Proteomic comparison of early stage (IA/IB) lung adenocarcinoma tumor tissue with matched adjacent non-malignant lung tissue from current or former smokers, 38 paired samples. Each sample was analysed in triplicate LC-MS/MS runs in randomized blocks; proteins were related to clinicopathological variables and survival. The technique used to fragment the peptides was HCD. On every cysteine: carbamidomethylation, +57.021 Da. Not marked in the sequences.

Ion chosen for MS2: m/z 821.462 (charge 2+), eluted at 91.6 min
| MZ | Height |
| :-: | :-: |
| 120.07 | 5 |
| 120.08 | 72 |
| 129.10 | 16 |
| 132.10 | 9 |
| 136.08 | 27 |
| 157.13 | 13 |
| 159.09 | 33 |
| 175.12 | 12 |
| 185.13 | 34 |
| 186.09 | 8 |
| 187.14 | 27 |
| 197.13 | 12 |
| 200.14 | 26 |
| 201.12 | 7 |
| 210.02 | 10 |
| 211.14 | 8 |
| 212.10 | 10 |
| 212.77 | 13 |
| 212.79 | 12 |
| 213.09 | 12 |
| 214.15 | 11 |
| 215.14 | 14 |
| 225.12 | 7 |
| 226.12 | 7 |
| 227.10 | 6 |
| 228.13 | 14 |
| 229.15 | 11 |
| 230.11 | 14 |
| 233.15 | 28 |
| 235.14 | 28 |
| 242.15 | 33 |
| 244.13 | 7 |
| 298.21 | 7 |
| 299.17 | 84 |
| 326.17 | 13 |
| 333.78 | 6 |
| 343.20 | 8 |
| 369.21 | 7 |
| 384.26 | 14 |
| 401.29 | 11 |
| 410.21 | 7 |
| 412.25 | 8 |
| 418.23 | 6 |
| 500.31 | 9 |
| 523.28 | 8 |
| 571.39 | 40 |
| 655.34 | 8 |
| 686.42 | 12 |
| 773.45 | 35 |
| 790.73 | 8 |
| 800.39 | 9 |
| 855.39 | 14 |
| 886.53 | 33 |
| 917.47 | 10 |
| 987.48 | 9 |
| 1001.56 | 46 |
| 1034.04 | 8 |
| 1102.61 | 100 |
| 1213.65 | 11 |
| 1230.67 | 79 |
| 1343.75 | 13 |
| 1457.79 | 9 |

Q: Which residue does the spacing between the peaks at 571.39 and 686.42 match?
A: gap=115.03; residue=aspartate (D); residue mass=115.03

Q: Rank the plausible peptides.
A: IANLQTDLSDGLRLI
Conf.: high

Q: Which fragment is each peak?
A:
1102.61 y10
299.17 b3
1230.67 y11
1001.56 y9
571.39 y5
773.45 y7
185.13 b2
242.15 internal-LQ
886.53 y8
200.14 internal-NL-28
228.13 internal-NL
230.11 internal-QT
384.26 y3-17
157.13 a2
1343.75 y12
686.42 y6
1213.65 y11-17
214.15 internal-LQ-28
401.29 y3
212.10 internal-QT-18
1457.79 y13
132.10 y1
186.09 internal-AN
523.28 b5-17
412.25 b4
343.20 internal-LQT
201.12 internal-LS